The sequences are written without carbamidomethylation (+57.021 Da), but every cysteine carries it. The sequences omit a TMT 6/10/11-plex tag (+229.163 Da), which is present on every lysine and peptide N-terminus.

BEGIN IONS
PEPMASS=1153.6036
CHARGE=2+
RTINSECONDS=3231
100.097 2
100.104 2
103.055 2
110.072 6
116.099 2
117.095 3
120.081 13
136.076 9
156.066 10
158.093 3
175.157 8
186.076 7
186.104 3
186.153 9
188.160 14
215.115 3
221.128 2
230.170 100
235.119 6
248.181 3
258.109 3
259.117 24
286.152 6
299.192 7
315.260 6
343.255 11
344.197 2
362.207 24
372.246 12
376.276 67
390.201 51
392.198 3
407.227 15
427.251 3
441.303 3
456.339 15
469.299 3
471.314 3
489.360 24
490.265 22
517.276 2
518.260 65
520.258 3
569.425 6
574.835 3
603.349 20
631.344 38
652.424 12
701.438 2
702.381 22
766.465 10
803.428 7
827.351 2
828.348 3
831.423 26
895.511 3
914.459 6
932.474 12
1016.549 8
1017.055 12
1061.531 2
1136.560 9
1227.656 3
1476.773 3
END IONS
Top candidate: CQIAETFGFQENYIK
P(correct): 99%
Modifications: only the fixed ones | Mass error: +4.7 ppm | Intensity explained: 69% | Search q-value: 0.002 | From protein: NEDD8 ultimate buster 1 (Nub1, P54729) | Location: 115-129 | Protein's organism: Mus musculus | Stretches of unproven order: F9-Q10
Peak annotations: 230.170 [intact tag] | 376.276 [y1] | 518.260 [b2] | 390.201 [b1] | 631.344 [b3] | 831.423 [b5] | 489.360 [y2] | 362.207 [a1] | 490.265 [a2] | 702.381 [b4] | 603.349 [a3] | 120.081 [immonium F] | 932.474 [b6] | 652.424 [y3] | 766.465 [y4] | 1136.560 [b8] | 136.076 [immonium Y] | 803.428 [a5] | 914.459 [b6-18] | 1227.656 [y8] | 895.511 [y5] | 258.109 [internal QE] | 1061.531 [b7-18]

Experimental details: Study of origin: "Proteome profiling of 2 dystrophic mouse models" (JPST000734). Sample from Mus musculus. Sample conditions: strain: C57BL/6 background; material: tibialis anterior muscle; health: mixed: healthy and Duchenne muscular dystrophy models; time: 16 weeks of age; multiplexed genotypes: wild type, mdx, mdx52 (3 mice each); fraction: IEF fraction 55. Proteins were subjected to digestion with trypsin. MS2 spectra: HCD, acquired on Q Exactive.